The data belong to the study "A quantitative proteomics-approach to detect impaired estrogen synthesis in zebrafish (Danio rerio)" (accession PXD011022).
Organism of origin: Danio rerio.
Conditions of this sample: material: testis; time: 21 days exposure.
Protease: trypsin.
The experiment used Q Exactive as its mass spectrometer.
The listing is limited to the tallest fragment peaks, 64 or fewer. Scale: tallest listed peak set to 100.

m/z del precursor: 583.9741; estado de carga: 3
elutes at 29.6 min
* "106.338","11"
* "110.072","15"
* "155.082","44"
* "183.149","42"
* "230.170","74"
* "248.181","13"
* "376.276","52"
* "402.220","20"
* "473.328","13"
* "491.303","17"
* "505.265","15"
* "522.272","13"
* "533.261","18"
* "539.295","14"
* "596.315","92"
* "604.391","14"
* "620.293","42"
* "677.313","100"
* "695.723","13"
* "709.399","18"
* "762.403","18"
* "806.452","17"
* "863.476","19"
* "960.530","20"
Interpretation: [+229.1629]-DGMSGLPGPIGPP[+15.9949]GPR (prob. 0.65); or anything else (prob. 0.35)
Measured neutral mass: 1748.900 Da
Assignments: 155.082 = int(PG), 230.170 = cleaved tag, 402.220 = b2, 505.265 = a3, 522.272 = y5-NH3, 533.261 = b3, 539.295 = y5, 596.315 = y6, 620.293 = b4, 677.313 = b5, 709.399 = y7, 806.452 = y8, 863.476 = y9, 960.530 = y10